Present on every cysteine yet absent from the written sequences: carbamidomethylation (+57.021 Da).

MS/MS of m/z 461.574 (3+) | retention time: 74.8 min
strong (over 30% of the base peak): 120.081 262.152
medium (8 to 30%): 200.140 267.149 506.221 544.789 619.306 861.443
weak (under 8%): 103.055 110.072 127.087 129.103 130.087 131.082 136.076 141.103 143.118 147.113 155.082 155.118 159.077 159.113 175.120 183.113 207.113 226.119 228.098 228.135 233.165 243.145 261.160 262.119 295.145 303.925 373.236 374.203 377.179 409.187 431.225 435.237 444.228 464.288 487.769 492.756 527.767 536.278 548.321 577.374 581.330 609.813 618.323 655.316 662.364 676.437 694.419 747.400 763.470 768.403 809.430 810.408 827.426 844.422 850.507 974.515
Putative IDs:
1. FFNLNKLEDSR: near certain
Theoretical neutral mass: 1381.6990 Da
Explained intensity: 72%
Backbone bonds with an ion: 10 of 10
From protein: Cytoplasmic aconitate hydratase (Aco1, P28271)
Protein's organism: Mus musculus
Residues whose order the peaks leave open: none
Matched peaks: [(175.120, "y1"), (262.152, "y2"), (377.179, "y3"), (506.221, "y4"), (619.306, "y5"), (747.400, "y6"), (374.203, "y6++"), (861.443, "y7"), (431.225, "y7++"), (487.769, "y8++"), (544.789, "y9++"), (618.323, "y10++"), (295.145, "b2"), (409.187, "b3"), (844.422, "y7-NH3"), (536.278, "y9-NH3++"), (609.813, "y10-NH3++"), (267.149, "a2"), (200.140, "int(NL-CO)"), (228.135, "int(NL)"), (243.145, "int(NK)"), (262.119, "int(FN)"), (120.081, "imm. F")]
Probably mixed in: IFNLYPR, charge 2, m/z 461.76; its peaks: b2 261.160, y3 435.237, y4 548.321, y5 662.364, y6 809.430

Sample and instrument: Sample organism: Mus musculus. Proteolytic enzyme: trypsin. Setup: Q Exactive HF-X, HCD.